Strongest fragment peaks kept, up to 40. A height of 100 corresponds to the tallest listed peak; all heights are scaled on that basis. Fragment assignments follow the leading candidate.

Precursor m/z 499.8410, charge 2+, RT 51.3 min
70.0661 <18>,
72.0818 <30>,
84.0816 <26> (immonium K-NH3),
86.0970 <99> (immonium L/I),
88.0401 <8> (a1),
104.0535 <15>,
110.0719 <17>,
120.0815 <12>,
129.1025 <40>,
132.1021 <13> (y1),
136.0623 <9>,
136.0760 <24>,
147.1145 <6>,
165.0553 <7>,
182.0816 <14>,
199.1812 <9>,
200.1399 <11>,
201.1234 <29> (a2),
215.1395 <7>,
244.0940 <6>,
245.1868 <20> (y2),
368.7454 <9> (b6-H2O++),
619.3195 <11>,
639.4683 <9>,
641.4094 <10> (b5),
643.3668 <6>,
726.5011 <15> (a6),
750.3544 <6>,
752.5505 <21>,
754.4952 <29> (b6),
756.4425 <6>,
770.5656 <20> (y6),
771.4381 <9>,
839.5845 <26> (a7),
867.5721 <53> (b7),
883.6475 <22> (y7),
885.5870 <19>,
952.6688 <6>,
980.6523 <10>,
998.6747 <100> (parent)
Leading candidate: DLKRKILI
Match probability: 0.90
PTMs: none
Molecular formula: C46H87N13O11
Theoretical neutral mass: 997.6648 Da
Explained intensity: 59%
Bonds covered: 5 of 7

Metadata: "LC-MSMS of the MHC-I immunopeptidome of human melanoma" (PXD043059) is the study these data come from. Sample from Homo sapiens. Enzyme field: none; sample not digested. Which instrument? orbitrap.